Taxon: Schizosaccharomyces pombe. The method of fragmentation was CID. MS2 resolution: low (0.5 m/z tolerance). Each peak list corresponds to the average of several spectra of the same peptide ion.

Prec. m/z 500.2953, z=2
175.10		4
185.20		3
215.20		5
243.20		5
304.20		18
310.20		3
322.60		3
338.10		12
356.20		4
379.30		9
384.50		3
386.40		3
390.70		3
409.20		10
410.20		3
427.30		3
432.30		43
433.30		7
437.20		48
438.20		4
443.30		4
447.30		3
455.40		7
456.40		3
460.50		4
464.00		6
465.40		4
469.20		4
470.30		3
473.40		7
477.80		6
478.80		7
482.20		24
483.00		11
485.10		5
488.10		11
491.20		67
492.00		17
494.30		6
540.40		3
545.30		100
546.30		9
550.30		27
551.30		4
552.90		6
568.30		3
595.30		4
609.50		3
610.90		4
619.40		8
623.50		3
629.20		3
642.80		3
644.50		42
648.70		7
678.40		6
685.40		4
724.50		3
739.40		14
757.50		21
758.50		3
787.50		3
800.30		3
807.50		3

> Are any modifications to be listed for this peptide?
No, none.

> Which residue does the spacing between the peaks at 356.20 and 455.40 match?
Here the gap is 99.20, a match for valine (V) with its residue mass of 99.07.

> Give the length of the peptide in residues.
The peptide is 8 residues long.

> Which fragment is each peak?
* 175.10 = y1 +R
* 304.20 = y2 +E
* 432.30 = y3 +Q
* 545.30 = y4 +L
* 644.50 = y5 +V
* 757.50 = y6 +I
* 379.30 = y6 2+
* 243.20 = b2 +EI
* 356.20 = b3 +I
* 455.40 = b4 +V
* 739.40 = y6-H2O
* 678.40 = b6-H2O
* 807.50 = b7-H2O
* 215.20 = a2
* 540.40 = a5
* 491.20 = precursor-H2O 2+
* 433.30 = y3 M+1
* 546.30 = y4 M+1
* 758.50 = y6 M+1

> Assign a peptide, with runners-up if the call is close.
{"EIIVLQER": "99%"}

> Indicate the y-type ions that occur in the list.
y1, y2, y3, y4, y5 and y6.

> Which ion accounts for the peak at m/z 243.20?
m/z 243.20 corresponds to b2, i.e. the first 2 residues (EI), charge 1+.

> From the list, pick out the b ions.
b2, b3 and b4.